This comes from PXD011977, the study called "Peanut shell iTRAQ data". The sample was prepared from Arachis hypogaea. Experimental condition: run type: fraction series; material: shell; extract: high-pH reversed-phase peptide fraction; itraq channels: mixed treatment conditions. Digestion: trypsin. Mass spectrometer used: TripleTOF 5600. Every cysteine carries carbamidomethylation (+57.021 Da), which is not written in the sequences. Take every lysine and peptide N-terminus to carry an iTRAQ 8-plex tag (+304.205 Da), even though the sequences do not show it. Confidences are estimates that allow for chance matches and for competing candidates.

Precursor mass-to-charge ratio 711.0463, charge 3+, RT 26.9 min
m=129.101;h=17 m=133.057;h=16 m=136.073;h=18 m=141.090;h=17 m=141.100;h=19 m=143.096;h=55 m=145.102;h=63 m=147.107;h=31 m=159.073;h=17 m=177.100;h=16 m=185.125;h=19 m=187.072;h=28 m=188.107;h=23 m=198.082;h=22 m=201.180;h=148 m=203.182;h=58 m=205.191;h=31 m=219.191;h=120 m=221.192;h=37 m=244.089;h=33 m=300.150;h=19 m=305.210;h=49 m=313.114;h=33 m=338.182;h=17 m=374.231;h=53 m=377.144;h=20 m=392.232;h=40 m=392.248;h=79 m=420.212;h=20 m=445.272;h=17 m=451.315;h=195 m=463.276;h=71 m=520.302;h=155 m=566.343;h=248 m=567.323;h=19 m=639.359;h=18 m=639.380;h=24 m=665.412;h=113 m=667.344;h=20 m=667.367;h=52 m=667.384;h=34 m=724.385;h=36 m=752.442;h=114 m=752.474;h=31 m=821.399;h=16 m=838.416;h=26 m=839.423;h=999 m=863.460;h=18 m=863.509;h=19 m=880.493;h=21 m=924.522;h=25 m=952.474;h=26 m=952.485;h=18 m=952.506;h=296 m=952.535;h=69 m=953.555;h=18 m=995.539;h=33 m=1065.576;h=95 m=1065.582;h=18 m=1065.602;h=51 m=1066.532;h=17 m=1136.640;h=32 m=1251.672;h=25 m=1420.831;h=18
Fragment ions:
187.072 int. AD
305.210 cleaved tag
377.144 int. GFGD
392.248 b1+
445.272 b2-H2O+
451.315 y1+
463.276 b2+
520.302 b3+
566.343 y2+
665.412 y3+
667.367 b4+
724.385 b5+
752.442 y4+
821.399 b6-H2O+
839.423 b6+
880.493 y5+
952.506 b7+
995.539 y6+
1065.582 b8+
1136.640 b9+
1251.672 b10+
Sequences that fit:
1. SAGFGDILADQSVDK (99%)
Error: -11.6 ppm | Protein: 6-phosphogluconate dehydrogenase, decarboxylating (Ahy_A04g017421, A0A445DAZ1) | Position in protein: 311-325 | Protein's organism: Arachis hypogaea | Residues whose order the peaks leave open: none